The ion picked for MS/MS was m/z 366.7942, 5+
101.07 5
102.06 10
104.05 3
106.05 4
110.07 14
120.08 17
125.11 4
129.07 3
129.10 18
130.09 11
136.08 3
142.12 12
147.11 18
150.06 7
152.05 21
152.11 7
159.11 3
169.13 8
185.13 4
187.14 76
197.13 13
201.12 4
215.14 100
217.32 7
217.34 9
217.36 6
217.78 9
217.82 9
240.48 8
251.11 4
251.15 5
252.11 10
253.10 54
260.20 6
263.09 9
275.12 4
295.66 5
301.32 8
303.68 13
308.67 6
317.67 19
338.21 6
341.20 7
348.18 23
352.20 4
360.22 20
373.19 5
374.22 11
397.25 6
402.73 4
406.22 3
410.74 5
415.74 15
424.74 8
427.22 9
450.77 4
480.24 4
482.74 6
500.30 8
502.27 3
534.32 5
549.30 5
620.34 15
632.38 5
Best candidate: GRRYTLTEGDFHHLK
Reliability: near certain
Mods: none
Elemental formula: C81H124N26O23
Calculated monoisotopic mass: 1828.9333 Da
Share of listed intensity explained: 26%
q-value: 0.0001
Protein's organism: Mus musculus
Precursor neutral mass: 1828.935 Da
Peak assignments: 102.06 immonium E; 110.07 immonium H; 120.08 immonium F; 129.10 y1-H2O; 130.09 y1-NH3; 136.08 immonium Y; 147.11 y1; 260.20 y2; 308.67 b5-H2O++; 317.67 b5++; 341.20 y5++; 374.22 b6++; 397.25 y3; 415.74 b7-H2O++; 424.74 b7++; 427.22 y7++; 482.74 y8-H2O++; 534.32 y4

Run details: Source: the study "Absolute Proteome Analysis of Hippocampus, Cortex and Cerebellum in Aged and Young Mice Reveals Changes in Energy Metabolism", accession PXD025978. The sample was taken from Mus musculus. Sample details: strain: C57BL/10J; extract: SDS lysate, MED FASP LysC and trypsin digest. Enzyme: trypsin. Instrument: Q Exactive HF (fragmentation by HCD).